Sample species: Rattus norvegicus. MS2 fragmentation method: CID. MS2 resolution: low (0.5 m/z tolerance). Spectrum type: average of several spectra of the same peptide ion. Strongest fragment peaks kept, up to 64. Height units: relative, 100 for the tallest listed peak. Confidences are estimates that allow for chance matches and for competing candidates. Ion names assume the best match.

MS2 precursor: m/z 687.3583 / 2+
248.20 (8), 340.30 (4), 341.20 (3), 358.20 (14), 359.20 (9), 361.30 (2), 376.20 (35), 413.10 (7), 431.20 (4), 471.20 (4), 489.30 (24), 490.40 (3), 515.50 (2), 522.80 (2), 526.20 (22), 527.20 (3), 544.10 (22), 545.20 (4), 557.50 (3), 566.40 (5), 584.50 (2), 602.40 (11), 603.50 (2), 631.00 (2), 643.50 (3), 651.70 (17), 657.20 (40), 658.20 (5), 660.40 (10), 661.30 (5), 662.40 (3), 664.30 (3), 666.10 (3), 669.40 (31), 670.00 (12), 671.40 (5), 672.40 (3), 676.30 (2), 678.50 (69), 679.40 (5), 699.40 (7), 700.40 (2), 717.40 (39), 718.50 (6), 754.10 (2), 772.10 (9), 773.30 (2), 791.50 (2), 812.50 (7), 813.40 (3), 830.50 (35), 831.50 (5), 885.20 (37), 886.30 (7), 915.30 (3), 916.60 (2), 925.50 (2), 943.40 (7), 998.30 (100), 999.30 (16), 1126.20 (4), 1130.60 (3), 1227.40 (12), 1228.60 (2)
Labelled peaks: 544.10 (y4) | 657.20 (y5 +L) | 772.10 (y6 +D) | 885.20 (y7 +L) | 998.30 (y8 +L) | 376.20 (b3 +MDE) | 489.30 (b4 +L) | 602.40 (b5 +L) | 717.40 (b6 +D) | 830.50 (b7 +L) | 526.20 (y4-H2O) | 358.20 (b3-H2O) | 471.20 (b4-H2O) | 678.50 (precursor-H2O++) | 490.40 (b4 iso1) | 545.20 (y4 iso1) | 603.50 (b5 iso1) | 658.20 (y5 iso1) | 718.50 (b6 iso1) | 831.50 (b7 iso1) | 886.30 (y7 iso1) | 999.30 (y8 iso1)
Proposed sequence: MDELLDLQLQR, 65%; else MDELLDLLQQR, 35%
The order of two neighbouring residues is in doubt.